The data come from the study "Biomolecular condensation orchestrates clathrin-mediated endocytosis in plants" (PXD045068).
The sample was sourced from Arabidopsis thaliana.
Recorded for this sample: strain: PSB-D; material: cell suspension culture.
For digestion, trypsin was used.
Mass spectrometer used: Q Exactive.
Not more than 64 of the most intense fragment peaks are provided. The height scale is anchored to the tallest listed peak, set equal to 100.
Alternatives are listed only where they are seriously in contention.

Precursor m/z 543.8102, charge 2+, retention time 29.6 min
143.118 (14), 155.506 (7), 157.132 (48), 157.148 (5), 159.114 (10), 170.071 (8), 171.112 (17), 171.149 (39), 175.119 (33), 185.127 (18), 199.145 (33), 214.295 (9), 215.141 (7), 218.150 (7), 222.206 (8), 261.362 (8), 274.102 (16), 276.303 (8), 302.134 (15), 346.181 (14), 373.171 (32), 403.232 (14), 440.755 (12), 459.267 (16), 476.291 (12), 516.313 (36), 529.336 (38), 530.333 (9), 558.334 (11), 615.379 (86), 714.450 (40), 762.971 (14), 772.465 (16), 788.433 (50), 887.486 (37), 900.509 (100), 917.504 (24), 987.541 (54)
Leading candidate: VSDAVVLIDR (confident, 99%)
Chemical formula: C47H83N13O16; Monoisotopic mass: 1085.6081 Da; Bond coverage: 8 of 9; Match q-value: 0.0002; Precursor neutral mass: 1085.606 Da; Order not fixed by the main ion series: I8-D9
Explained peaks: 143.118 AV-CO internal, 159.114 a2, 171.112 AV internal, 171.149 VV-CO internal, 175.119 y1, 199.145 VV internal, 274.102 SDA internal, 302.134 b3, 373.171 b4, 403.232 y3, 516.313 y4, 615.379 y5, 714.450 y6, 900.509 y8, 987.541 y9